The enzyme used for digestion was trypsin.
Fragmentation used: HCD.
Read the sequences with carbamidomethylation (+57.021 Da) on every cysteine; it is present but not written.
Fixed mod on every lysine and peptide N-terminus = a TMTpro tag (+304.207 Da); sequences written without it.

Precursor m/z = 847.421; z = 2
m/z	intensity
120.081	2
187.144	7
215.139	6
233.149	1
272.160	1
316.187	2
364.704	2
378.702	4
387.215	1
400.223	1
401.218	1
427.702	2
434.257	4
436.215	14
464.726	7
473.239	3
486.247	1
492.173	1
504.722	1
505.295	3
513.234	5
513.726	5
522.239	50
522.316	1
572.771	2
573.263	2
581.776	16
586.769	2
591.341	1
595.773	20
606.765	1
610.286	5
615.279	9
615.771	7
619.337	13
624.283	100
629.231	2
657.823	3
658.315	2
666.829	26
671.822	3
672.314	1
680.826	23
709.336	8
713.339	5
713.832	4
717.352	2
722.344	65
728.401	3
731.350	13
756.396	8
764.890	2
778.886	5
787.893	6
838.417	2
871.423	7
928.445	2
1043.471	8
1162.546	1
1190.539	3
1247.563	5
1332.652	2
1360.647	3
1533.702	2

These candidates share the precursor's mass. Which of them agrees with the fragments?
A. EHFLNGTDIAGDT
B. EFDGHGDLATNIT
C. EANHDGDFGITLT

Best fit: C
The b and y ions that match come to 2 for A, 4 for B and 18 for C.

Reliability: 99%
Fragment annotation: 624.283 is b9^2, 722.344 is b11-H2O^2, 522.239 is b7^2, 680.826 is b10^2, 595.773 is b8^2, 619.337 is b3, 731.350 is b11^2, 615.279 is b9-H2O^2, 756.396 is b4, 1043.471 is b7, 464.726 is b6^2, 615.771 is b9-NH3^2, 871.423 is b5, 215.139 is y2-H2O, 787.893 is b12^2, 513.234 is b7-H2O^2, 513.726 is b7-NH3^2, 1247.563 is b9, 778.886 is b12-H2O^2, 434.257 is b1, 1360.647 is b10, 1190.539 is b8, 505.295 is b2, 671.822 is b10-H2O^2, 728.401 is a4, 120.081 is Imm-F, 1332.652 is a10, 928.445 is b6, 586.769 is b8-H2O^2, 316.187 is y3-H2O, 838.417 is parent-H2O^2, 591.341 is a3, 1162.546 is a8, 272.160 is internal GIT, 233.149 is y2, 672.314 is b10-NH3^2